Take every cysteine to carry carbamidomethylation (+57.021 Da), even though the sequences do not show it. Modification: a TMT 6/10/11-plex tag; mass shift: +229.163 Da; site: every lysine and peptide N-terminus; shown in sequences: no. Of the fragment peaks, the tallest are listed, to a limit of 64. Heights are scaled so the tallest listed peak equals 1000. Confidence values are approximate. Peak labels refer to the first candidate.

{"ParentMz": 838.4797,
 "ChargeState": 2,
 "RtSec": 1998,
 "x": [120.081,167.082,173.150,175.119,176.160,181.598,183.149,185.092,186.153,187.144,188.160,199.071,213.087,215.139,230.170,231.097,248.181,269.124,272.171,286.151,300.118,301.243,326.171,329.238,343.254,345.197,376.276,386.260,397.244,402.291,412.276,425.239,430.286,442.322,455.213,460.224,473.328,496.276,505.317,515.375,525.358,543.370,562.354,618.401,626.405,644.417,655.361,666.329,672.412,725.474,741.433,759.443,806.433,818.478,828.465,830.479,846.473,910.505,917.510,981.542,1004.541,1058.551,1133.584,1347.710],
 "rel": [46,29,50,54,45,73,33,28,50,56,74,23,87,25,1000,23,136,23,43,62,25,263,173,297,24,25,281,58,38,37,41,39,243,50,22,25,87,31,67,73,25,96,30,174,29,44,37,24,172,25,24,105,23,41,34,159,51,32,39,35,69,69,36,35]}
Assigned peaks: internal-SP-18 = 167.082, internal-SP = 185.092, internal-TI-28 = 187.144, internal-PD = 213.087, internal-TI = 215.139, whole tag = 230.170, internal-SPD = 300.118, a(1) = 301.243, internal-PDL = 326.171, b(1) = 329.238, y(1) = 376.276, a(2) = 402.291, b(2)-18 = 412.276, b(2) = 430.286, internal-PDLE = 455.213, y(2) = 505.317, a(3) = 515.375, b(3)-18 = 525.358, b(3) = 543.370, y(3) = 618.401, a(4) = 644.417, b(4) = 672.412, b(5)-18 = 741.433, b(5) = 759.443, a(6) = 818.478, b(6)-18 = 828.465, y(5) = 830.479, b(6) = 846.473, y(6) = 917.510, y(7) = 1004.541, b(8) = 1058.551, y(8) = 1133.584, y(10) = 1347.710
What it could be: {"VTIESSPDLEK": 0.99}
Theoretical neutral mass: 1674.9446 Da
Precursor mass error: +0.2 ppm
Explained intensity: 74%
Bond coverage: 9 of 10
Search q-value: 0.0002
Neutral mass: 1674.945 Da
Order not fixed by the main ion series: P7-D8

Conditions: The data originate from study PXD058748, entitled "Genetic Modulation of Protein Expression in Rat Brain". organism=Rattus norvegicus. Sample conditions: material: whole brain. The enzyme used for digestion was trypsin. Fragmentation was carried out by HCD, with Orbitrap Fusion as the instrument.